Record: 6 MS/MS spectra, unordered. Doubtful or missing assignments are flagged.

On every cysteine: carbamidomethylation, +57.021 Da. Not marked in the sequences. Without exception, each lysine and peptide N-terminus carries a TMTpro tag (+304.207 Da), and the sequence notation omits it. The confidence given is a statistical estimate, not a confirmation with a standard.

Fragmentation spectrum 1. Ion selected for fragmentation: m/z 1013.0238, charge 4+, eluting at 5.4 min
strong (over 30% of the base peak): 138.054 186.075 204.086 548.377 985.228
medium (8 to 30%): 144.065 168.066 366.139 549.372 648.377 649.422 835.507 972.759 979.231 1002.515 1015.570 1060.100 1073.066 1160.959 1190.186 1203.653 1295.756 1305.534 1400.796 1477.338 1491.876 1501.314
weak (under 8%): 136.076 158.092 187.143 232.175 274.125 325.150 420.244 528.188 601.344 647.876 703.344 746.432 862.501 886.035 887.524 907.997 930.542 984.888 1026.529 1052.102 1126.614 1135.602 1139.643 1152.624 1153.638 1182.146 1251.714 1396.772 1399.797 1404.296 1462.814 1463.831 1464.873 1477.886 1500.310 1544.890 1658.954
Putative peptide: none found

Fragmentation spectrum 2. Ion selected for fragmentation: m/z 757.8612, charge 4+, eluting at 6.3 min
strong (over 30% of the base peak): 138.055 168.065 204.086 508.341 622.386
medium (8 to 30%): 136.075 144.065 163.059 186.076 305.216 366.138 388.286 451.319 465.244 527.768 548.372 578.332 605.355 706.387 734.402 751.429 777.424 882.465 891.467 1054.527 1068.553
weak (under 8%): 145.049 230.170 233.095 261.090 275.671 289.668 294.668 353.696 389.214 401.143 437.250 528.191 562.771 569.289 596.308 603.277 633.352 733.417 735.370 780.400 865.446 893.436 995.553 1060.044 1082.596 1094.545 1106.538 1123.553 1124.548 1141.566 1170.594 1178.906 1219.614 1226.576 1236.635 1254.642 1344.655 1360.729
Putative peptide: CIQAN[+892.3172]YSLMENGK, fairly confident, 90%
Annotated peaks: 136.075 (imm. Y), 138.055 (HexNAc fragment oxonium), 144.065 (HexNAc fragment oxonium), 168.065 (HexNAc-2H2O oxonium), 186.076 (HexNAc-H2O oxonium), 204.086 (HexNAc oxonium), 233.095 (internal-ME-CO), 261.090 (internal-ME), 305.216 (tag ion), 366.138 (HexHexNAc oxonium), 437.250 (a_1), 451.319 (y_1), 465.244 (b_1), 508.341 (y_2), 528.191 (Hex2HexNAc oxonium), 578.332 (b_2), 605.355 (y_3-NH3), 622.386 (y_3), 706.387 (b_3), 733.417 (y_4-H2O), 734.402 (y_4-NH3), 751.429 (y_4), 777.424 (b_4), 780.400 (Y1(3+)), 865.446 (y_5-NH3), 882.465 (y_5), 891.467 (b_5), 995.553 (y_6), 1054.527 (b_6), 1068.553 (Y0(2+)), 1082.596 (y_7), 1123.553 (b_7-H2O), 1124.548 (b_7-NH3), 1141.566 (b_7), 1236.635 (b_8-H2O), 1254.642 (b_8)

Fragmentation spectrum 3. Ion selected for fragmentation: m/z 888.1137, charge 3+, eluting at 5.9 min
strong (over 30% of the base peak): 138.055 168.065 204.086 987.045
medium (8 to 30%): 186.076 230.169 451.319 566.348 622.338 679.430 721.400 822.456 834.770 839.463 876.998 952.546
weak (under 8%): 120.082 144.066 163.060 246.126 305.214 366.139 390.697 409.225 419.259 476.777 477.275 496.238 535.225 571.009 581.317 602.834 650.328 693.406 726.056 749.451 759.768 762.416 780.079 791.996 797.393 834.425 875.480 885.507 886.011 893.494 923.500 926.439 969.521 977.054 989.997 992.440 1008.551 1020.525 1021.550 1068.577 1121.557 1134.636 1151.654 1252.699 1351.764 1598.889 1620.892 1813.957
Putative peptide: N[+892.3172]VTAQICIDK, fairly confident, 90%
Annotated peaks: 138.055 (HexNAc fragment oxonium), 144.066 (HexNAc fragment oxonium), 168.065 (HexNAc-2H2O oxonium), 186.076 (HexNAc-H2O oxonium), 204.086 (HexNAc oxonium), 305.214 (tag ion), 366.139 (HexHexNAc oxonium), 419.259 (b_1), 451.319 (y_1), 476.777 (y_5(2+)), 477.275 (y_5(2+) M+1), 566.348 (y_2), 679.430 (y_3), 726.056 (Y2(3+)), 780.079 (Y3(3+)), 839.463 (y_4), 885.507 (Y0(2+)), 886.011 (Y0(2+) M+1), 952.546 (y_5), 987.045 (Y1(2+)), 1151.654 (y_7), 1252.699 (y_8), 1351.764 (y_9)

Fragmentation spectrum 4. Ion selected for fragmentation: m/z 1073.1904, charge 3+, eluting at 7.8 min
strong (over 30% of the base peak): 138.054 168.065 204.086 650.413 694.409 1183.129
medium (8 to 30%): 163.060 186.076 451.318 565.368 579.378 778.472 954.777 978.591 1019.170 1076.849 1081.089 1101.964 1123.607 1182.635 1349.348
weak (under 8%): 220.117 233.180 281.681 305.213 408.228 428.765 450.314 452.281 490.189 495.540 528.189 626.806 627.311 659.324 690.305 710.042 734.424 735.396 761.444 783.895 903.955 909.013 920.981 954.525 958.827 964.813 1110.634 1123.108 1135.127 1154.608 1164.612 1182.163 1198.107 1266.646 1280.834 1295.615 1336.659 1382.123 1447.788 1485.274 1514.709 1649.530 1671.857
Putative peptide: FLEPYN[+1054.3700]DSIQAQK isolated at M+2, fairly confident, 90%
Annotated peaks: 138.054 (HexNAc fragment oxonium), 168.065 (HexNAc-2H2O oxonium), 186.076 (HexNAc-H2O oxonium), 204.086 (HexNAc oxonium), 281.681 (y_2-NH3(2+)), 305.213 (tag ion), 451.318 (y_1), 452.281 (b_1), 490.189 (internal-PYND), 528.189 (Hex2HexNAc oxonium), 565.368 (b_2), 579.378 (y_2), 650.413 (y_3), 690.305 (internal-PYNDSI), 694.409 (b_3), 761.444 (y_4-NH3), 778.472 (y_4), 954.525 (b_5), 978.591 (y_6), 1081.089 (Y0(2+)), 1182.635 (Y1(2+)), 1183.129 (Y1(2+) M+1)

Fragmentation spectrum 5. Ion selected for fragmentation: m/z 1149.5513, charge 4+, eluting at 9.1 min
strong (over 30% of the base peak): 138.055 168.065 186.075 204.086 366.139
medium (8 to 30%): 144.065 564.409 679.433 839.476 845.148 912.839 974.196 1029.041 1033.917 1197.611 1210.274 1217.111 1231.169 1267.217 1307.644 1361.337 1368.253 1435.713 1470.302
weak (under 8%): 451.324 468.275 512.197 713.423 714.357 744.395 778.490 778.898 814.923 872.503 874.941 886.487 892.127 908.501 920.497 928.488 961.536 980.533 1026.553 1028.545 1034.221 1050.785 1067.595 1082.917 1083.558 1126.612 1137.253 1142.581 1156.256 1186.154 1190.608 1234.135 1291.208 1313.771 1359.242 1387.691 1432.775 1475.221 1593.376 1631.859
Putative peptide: YQPINSTHELGPLVDLK, glycosylated (about 2061 Da of glycan, composition uncertain), taking the precursor as the M+2 isotope peak, fairly confident, 90%
Annotated peaks: 138.055 (HexNAc fragment oxonium), 144.065 (HexNAc fragment oxonium), 168.065 (HexNAc-2H2O oxonium), 186.075 (HexNAc-H2O oxonium), 204.086 (HexNAc oxonium), 366.139 (HexHexNAc oxonium), 451.324 (y_1), 468.275 (b_1), 512.197 (HexHexNAcFuc oxonium), 564.409 (y_2), 679.433 (y_3), 744.395 (b_10(2+)), 778.490 (y_4), 1034.221 (Y3(3+)), 1368.253 (Y1(2+)), 1631.859 (Y4(2+))

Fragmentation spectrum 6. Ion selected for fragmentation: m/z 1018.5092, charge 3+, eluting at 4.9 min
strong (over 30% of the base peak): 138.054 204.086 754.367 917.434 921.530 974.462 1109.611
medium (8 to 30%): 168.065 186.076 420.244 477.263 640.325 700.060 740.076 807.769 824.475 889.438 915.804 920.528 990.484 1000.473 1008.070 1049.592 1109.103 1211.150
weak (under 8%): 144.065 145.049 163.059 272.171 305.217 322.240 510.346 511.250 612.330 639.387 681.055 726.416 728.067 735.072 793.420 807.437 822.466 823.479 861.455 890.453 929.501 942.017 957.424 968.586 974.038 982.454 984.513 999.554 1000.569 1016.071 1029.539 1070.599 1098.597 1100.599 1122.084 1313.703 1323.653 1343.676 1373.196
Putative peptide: GLNLTEDTYKPR carrying about 1038 Da of N-glycan of unsettled composition, fairly confident, 90%
Annotated peaks: 138.054 (HexNAc fragment oxonium), 144.065 (HexNAc fragment oxonium), 168.065 (HexNAc-2H2O oxonium), 186.076 (HexNAc-H2O oxonium), 204.086 (HexNAc oxonium), 272.171 (y_2), 305.217 (tag ion), 740.076 (Y1(3+)), 807.769 (Y2(3+)), 915.804 (Y4(3+)), 968.586 (y_5), 1008.070 (Y0(2+)), 1029.539 (b_7-H2O), 1109.611 (Y1(2+)), 1211.150 (Y2(2+)), 1313.703 (y_8), 1373.196 (Y4(2+))

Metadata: Sample origin: Homo sapiens. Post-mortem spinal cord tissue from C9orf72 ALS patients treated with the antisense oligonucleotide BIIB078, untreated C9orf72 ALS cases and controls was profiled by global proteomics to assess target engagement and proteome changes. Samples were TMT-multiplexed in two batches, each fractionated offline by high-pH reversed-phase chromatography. The sample: run type: fraction series; material: spinal cord tissue; extract: high-pH reversed-phase peptide fraction; fraction: 87. Proteolytic enzyme: trypsin. Fragmentation: HCD; instrument: Orbitrap Astral.